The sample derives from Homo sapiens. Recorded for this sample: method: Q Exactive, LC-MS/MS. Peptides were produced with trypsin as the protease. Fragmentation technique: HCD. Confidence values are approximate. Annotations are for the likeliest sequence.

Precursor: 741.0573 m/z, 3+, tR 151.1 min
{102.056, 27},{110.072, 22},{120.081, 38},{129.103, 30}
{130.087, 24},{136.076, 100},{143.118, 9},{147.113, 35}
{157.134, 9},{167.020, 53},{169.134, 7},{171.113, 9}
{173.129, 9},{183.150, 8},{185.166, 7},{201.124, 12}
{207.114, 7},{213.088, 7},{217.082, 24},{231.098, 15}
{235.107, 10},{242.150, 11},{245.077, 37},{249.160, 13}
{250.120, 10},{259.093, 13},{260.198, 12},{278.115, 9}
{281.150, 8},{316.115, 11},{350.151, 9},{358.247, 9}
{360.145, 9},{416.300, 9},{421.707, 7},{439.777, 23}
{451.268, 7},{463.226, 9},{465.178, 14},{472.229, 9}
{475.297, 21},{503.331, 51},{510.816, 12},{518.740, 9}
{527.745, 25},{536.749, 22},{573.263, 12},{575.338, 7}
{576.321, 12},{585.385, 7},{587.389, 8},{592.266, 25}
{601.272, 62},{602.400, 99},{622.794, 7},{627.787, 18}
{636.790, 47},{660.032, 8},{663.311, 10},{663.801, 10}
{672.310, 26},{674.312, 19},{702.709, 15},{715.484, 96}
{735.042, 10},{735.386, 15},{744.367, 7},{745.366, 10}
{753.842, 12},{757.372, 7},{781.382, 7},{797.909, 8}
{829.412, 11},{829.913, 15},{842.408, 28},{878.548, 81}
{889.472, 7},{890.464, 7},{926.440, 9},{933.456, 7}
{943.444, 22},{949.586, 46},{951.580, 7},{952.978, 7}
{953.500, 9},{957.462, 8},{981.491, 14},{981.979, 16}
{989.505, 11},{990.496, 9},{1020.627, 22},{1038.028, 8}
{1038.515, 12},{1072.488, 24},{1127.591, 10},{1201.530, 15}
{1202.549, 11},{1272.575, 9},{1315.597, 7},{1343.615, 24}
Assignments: E immonium 102.056, y1-H2O+ 129.103, y1-NH3+ 130.087, Y immonium 136.076, y1+ 147.113, internal AY-CO 207.114, internal TE-H2O 213.088, a2+ 217.082, internal TE 231.098, internal AY 235.107, b2+ 245.077, internal EE 259.093, y2+ 260.198, b3+ 316.115, y6++ 358.247, y3+ 416.300, b8++ 421.707, y7++ 439.777, b9-H2O++ 463.226, b9++ 472.229, y8++ 475.297, y4+ 503.331, y9++ 510.816, b10-H2O++ 527.745, b10++ 536.749, b5+ 573.263, y10++ 575.338, b11-H2O++ 592.266, b11++ 601.272, y5+ 602.400, b12-H2O++ 627.787, b12++ 636.790, b13-NH3++ 663.801, b13++ 672.310, b6+ 674.312, y19+++ 702.709, y6+ 715.484, precursor-NH3+++ 735.386, b14++ 753.842, b8+ 842.408, y7+ 878.548, b9+ 943.444, y8+ 949.586, b18++ 981.491, y9+ 1020.627, b19++ 1038.028, b10+ 1072.488, b11+ 1201.530, b12+ 1272.575, b13+ 1343.615
Sequences that fit: {"DEATRTPATEEAAYLVSRLK": "almost certain"}
PTMs: none; Molecular formula: C95H157N27O34; Calculated mass: 2220.1386 Da; Error: +5.1 ppm; Explained intensity: 70%; Backbone bonds with an ion: 17 of 19; Protein match: 5-phosphohydroxy-L-lysine phospho-lyase (PHYKPL, Q8IUZ5); Organism: Homo sapiens; Neutral mass: 2220.150 Da; Residues the ladder does not order: T4-R5, P7-A8